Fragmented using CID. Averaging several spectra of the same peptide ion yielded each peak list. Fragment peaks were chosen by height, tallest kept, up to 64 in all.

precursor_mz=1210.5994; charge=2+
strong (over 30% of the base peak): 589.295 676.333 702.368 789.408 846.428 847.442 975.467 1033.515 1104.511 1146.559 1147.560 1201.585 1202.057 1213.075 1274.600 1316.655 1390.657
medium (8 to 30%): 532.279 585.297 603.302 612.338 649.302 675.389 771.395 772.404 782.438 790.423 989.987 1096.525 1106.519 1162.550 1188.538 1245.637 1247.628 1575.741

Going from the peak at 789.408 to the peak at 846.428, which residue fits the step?
The spacing of 57.020 matches glycine (G), whose residue mass is 57.021.

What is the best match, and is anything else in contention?
VEGVGFISGEEAVNWGLSGPM[+15.9949]LR (99%)

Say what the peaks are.
532.279 y4, 589.295 b6, 612.338 y6-64, 676.333 y6, 702.368 b7, 771.395 b8-18, 772.404 y7-17, 782.438 y8-64, 789.408 b8, 790.423 b8 iso1, 846.428 b9, 847.442 b9 iso1, 975.467 b10, 989.987 y18^2, 1096.525 y21^2, 1104.511 b11, 1146.559 y10, 1147.560 y10 iso1, 1201.585 parent-18^2, 1202.057 parent-17^2, 1245.637 y11, 1274.600 b13, 1316.655 y12

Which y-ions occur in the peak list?
y4, y6, y10, y11, y12, y18 and y21.

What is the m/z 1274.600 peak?
Assignment for m/z 1274.600: b13, i.e. the first 13 residues (VEGVGFISGEEAV), charge 1+.

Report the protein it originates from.
NAD(P)H-quinone oxidoreductase subunit H, chloroplastic (ndhH, P25709), residues 203 to 225.